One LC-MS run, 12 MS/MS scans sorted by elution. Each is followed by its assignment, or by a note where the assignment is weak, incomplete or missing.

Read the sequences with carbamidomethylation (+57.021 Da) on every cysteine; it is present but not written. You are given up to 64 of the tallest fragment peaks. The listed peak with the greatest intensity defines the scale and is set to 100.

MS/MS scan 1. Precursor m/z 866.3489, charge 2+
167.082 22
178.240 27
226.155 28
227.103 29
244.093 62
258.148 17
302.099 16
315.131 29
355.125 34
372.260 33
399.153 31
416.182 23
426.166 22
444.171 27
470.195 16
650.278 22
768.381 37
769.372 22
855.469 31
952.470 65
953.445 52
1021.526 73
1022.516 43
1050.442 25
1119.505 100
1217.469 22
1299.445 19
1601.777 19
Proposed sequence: AEDGAAPS[Phospho]PSSET[Phospho]PKK
Assignment confidence: 55%
Other contenders: AEDGAAPS[Phospho]PSS[Phospho]ETPKK [25%]; AEDGAAPS[Phospho]PS[Phospho]SETPKK [10%]
Peaks accounted for, assuming the first: 244.093: internal-DGA, 302.099: internal-EDG, 315.131: internal-DGAA, 355.125: b4-H2O, 372.260: y3, 426.166: b5-H2O, 444.171: b5, 855.469: y8-H3PO4, 953.445: y8, 1119.505: y10-H3PO4, 1217.469: y10

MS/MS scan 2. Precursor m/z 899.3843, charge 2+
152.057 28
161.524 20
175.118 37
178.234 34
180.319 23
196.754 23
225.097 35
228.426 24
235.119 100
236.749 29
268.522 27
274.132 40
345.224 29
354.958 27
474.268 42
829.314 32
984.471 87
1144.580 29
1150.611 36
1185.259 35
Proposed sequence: HPSHSTS[Phospho]PSGPGDEVAR
Assignment confidence: 50%
Other contenders: HPSHS[Phospho]TSPSGPGDEVAR [20%]; HPS[Phospho]HSTSPSGPGDEVAR [10%]
Peaks accounted for, assuming the first: 175.118: y1, 225.097: internal-SH, 235.119: b2, 345.224: y3, 474.268: y4, 984.471: y10

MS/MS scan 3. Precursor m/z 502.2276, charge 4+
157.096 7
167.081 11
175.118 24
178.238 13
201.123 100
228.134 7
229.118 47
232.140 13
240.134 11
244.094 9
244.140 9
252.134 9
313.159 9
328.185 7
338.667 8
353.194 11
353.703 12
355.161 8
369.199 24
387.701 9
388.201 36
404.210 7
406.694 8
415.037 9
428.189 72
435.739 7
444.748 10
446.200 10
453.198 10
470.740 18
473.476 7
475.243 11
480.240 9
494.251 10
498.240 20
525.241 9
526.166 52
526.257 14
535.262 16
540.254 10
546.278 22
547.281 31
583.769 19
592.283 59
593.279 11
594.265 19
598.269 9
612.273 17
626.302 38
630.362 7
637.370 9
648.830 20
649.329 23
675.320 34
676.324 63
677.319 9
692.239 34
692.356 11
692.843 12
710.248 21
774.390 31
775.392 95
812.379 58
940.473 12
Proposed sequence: RSS[Phospho]DPSLNEKWQEHGR
Assignment confidence: 75%
Other contenders: RS[Phospho]SDPSLNEKWQEHGR [20%]
Peaks accounted for, assuming the first: 175.118: y1, 201.123: internal-SL, 228.134: internal-LN, 232.140: y2, 244.094: internal-NE, 244.140: b2, 313.159: b3-H3PO4, 369.199: y3, 406.694: y6++, 428.189: b4-H3PO4, 470.740: y7++, 494.251: y12+++, 498.240: y4, 525.241: b5-H3PO4, 526.166: b4, 526.257: y8-H2O++, 535.262: y8++, 583.769: y9-NH3++, 592.283: y9++, 612.273: b6-H3PO4, 626.302: y5, 648.830: y10++, 649.329: y10++ isotope, 692.239: b6-H2O, 710.248: b6, 812.379: y6, 940.473: y7
Further peaks fit a co-eluting peptide: DIVEAHYR/2 at m/z 501.75, with 229.118: b2, 328.185: b3, 475.243: y3, 546.278: y4, 675.320: y5, 774.390: y6

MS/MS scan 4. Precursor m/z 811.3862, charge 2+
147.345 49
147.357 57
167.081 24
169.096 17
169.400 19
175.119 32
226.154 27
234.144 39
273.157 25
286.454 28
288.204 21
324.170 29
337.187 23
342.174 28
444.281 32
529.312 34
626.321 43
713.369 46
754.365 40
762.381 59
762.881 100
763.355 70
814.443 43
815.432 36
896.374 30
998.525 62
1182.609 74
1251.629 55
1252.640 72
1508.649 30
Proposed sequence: SGKS[Phospho]PSPSPTSPGSLR
Assignment confidence: 90%
Other contenders: none close
Peaks accounted for: 175.119: y1, 273.157: b3, 288.204: y2, 342.174: b4-H3PO4, 529.312: y5, 626.321: y13-H3PO4++, 762.381: p-H3PO4++, 762.881: p-H3PO4++ isotope, 814.443: y8, 998.525: y10, 1182.609: y12, 1251.629: y13-H3PO4, 1252.640: y13-H3PO4 isotope

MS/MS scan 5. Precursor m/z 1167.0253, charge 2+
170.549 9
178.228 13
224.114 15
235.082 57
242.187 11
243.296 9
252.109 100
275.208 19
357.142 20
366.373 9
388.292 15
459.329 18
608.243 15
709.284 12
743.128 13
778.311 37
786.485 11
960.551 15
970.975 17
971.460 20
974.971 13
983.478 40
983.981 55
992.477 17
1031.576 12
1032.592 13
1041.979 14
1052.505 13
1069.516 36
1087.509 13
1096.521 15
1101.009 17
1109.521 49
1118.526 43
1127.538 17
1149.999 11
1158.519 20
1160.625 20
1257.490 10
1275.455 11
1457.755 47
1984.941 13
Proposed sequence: NHPGSDTS[Phospho]PEAEASSGGGGVALKK
Assignment confidence: 90%
Other contenders: none close
Peaks accounted for: 224.114: a2, 235.082: b2-NH3, 242.187: internal-LK, 252.109: b2, 275.208: y2, 357.142: internal-PGSD, 388.292: y3, 459.329: y4, 608.243: b6, 709.284: b7, 778.311: b8-H3PO4, 786.485: y9, 960.551: y11, 992.477: y22-H3PO4++, 1031.576: y12, 1101.009: y23-H2O++, 1158.519: p-NH3++, 1160.625: y13, 1457.755: y16

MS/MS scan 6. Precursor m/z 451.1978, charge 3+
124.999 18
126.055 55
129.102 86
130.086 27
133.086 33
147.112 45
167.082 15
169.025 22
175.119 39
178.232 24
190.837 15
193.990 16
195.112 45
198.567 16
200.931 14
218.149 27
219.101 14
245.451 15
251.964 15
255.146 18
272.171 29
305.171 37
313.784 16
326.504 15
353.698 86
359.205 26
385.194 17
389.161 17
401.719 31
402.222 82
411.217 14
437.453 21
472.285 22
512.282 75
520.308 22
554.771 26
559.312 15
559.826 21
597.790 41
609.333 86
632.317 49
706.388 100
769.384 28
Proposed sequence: SS[Phospho]QSLHCLSPR
Assignment confidence: 45%
Other contenders: SSQS[Phospho]LHCLSPR [25%]; S[Phospho]SQSLHCLSPR [25%]
Peaks accounted for, assuming the first: 175.119: y1, 255.146: y2-NH3, 272.171: y2, 359.205: y3, 385.194: y6++, 472.285: y4, 632.317: y5, 769.384: y6

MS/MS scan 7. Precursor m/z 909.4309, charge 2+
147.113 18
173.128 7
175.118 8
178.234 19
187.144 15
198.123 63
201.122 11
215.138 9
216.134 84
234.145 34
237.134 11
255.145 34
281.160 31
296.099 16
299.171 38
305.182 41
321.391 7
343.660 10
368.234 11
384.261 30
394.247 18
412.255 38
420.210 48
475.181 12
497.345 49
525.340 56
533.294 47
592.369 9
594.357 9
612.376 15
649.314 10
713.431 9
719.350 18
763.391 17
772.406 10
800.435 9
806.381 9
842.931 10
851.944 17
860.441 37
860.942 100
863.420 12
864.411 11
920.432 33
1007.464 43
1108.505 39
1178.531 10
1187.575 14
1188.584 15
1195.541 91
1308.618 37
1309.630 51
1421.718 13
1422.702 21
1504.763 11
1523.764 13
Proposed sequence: S[Phospho]KTLLSTSGGSADIDASK
Assignment confidence: 85%
Other contenders: SKT[Phospho]LLSTSGGSADIDASK [10%]
Peaks accounted for, assuming the first: 147.113: y1, 173.128: internal-LS-CO, 187.144: internal-TL-CO, 198.123: b2-H3PO4, 201.122: internal-LS, 215.138: internal-TL, 216.134: y2-H2O, 234.145: y2, 296.099: b2, 299.171: b3-H3PO4, 305.182: y3, 412.255: b4-H3PO4, 420.210: y4, 525.340: b5-H3PO4, 533.294: y5, 612.376: b6-H3PO4, 719.350: y7, 806.381: y8, 860.441: p-H3PO4++, 863.420: y9, 920.432: y10, 1007.464: y11, 1108.505: y12, 1178.531: y13-NH3, 1187.575: b13-H3PO4, 1188.584: b13-H3PO4 isotope, 1195.541: y13, 1308.618: y14, 1309.630: y14 isotope, 1421.718: y15, 1504.763: y16-H2O

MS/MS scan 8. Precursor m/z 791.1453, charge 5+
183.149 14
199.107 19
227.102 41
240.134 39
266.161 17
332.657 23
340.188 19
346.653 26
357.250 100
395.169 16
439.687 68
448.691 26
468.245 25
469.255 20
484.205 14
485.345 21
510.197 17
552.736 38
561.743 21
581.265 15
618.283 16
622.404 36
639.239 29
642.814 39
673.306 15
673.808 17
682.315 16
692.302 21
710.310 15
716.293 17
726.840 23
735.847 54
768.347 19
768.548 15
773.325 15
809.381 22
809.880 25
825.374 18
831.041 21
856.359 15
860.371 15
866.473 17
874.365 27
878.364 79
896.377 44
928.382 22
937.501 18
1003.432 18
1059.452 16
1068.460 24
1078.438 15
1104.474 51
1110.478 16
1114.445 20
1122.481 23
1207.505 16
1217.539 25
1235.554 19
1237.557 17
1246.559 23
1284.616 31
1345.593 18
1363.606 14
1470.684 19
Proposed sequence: EKEDAHADPEIQPMKEDDGTFGEYS[Phospho]DAEDHKPLK
Assignment confidence: 90%
Other contenders: none close
Peaks accounted for: 199.107: internal-PE-CO, 227.102: internal-PE, 240.134: b2-H2O, 266.161: internal-HK, 340.188: internal-PEI, 346.653: b6-H2O++, 357.250: y3, 395.169: internal-DAHA, 439.687: b8-H2O++, 448.691: b8++, 468.245: internal-PEIQ, 469.255: y8++, 484.205: b4-H2O, 485.345: y4, 552.736: b10-H2O++, 561.743: b10++, 618.283: b11++, 622.404: y5, 642.814: y11-H3PO4++, 673.306: b12-H2O++, 673.808: b12-H2O++ isotope, 682.315: b12++, 692.302: b6-H2O, 710.310: b6, 716.293: internal-PMKEDD, 735.847: y13-H3PO4++, 809.381: y14-H3PO4++, 809.880: y14-H3PO4++ isotope, 866.473: y7, 878.364: b8-H2O, 896.377: b8, 937.501: y8, 1003.432: y18-H3PO4++, 1059.452: b19-H2O++, 1068.460: b19++, 1104.474: b10-H2O, 1110.478: b20-NH3++, 1122.481: b10, 1217.539: b11-H2O, 1235.554: b11, 1284.616: y11-H3PO4, 1345.593: b12-H2O, 1363.606: b12, 1470.684: y13-H3PO4

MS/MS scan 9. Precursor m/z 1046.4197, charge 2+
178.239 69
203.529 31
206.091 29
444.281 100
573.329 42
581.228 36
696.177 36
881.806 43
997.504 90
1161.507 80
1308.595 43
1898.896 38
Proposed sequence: ESSS[Phospho]PESFGTEEGDEPSLK
Assignment confidence: 40%
Other contenders: ESS[Phospho]SPESFGTEEGDEPSLK [10%]; ES[Phospho]SSPESFGTEEGDEPSLK [5%]
Peaks accounted for, assuming the first: 444.281: y4, 573.329: y5, 1161.507: y11, 1308.595: y12

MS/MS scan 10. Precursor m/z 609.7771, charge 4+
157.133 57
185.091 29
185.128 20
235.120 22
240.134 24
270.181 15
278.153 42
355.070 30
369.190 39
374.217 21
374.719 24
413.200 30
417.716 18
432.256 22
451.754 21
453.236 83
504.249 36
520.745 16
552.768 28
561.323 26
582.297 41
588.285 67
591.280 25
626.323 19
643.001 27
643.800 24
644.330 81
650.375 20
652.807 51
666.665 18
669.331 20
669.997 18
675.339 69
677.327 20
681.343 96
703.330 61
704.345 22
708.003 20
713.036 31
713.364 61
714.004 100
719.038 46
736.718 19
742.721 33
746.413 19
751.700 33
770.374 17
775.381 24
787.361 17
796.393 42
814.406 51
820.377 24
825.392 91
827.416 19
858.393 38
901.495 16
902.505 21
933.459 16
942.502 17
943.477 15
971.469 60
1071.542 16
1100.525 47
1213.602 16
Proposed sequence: APHWTS[Phospho]ASLTEAAAHPHSPEMK
Assignment confidence: 45%
Other contenders: APHWT[Phospho]SASLTEAAAHPHSPEMK [35%]; APHWTSAS[Phospho]LTEAAAHPHSPEMK [10%]
Peaks accounted for, assuming the first: 278.153: y2, 413.200: y7++, 504.249: y4, 552.768: y10++, 588.285: y11++, 591.280: y5, 643.800: y12-H2O++, 652.807: y12++, 703.330: y13++, 820.377: b8-H3PO4, 825.392: y7, 933.459: b9-H3PO4

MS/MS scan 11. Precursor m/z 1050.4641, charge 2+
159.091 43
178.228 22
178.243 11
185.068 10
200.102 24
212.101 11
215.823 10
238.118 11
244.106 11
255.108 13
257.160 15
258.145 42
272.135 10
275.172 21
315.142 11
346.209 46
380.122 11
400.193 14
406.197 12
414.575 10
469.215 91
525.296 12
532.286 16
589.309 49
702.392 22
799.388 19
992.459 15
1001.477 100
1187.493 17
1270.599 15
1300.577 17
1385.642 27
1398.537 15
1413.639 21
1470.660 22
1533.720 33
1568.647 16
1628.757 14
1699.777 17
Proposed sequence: DRQS[Phospho]PSTCSEGLLGWAQK
Assignment confidence: 90%
Other contenders: none close
Peaks accounted for: 159.091: imm(W), 200.102: internal-AQ, 244.106: internal-GW, 255.108: b2-NH3, 257.160: y2-H2O, 258.145: y2-NH3, 272.135: b2, 275.172: y2, 346.209: y3, 400.193: b3, 469.215: b4-H3PO4, 532.286: y4, 589.309: y5, 702.392: y6, 1001.477: p-H3PO4++, 1398.537: b12, 1413.639: b13-H3PO4, 1470.660: b14-H3PO4, 1533.720: y14, 1568.647: b14

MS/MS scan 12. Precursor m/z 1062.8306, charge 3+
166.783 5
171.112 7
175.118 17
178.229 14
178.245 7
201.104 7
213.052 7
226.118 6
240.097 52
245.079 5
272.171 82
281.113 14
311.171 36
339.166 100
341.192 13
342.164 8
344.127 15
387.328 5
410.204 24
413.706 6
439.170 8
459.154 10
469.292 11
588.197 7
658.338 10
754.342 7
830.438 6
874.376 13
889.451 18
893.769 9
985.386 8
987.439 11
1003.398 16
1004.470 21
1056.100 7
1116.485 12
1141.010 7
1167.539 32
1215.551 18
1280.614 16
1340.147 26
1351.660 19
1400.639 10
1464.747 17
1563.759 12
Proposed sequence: [Gln->pyro-Glu]-QQVAPMDDETGKELVLALYDYQEKS[Phospho]PR
Assignment confidence: 99%
Other contenders: none close
Peaks accounted for: 171.112: internal-VA, 175.118: y1, 240.097: b2, 272.171: y2, 311.171: a3, 339.166: b3, 341.192: y3-H3PO4, 344.127: internal-PMD, 410.204: b4, 439.170: y3, 459.154: internal-PMDD, 469.292: y4-H3PO4, 588.197: internal-PMDDE, 754.342: b14-H2O++, 889.451: y7-H3PO4, 1004.470: y8-H3PO4, 1167.539: y9-H3PO4, 1280.614: y10-H3PO4, 1340.147: y23-H3PO4++, 1351.660: y11-H3PO4, 1464.747: y12-H3PO4

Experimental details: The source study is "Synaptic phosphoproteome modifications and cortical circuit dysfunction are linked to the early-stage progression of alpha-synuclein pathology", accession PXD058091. Species of origin: Mus musculus. Sample details: strain: C57; material: sensorimotor cortex homogenate; treatment: alpha-synuclein preformed fibrils; time: 3 months post-injection; extract: phosphopeptide enrichment (PolyMAC). Proteolysis: trypsin. These are HCD spectra acquired on Orbitrap Fusion Lumos.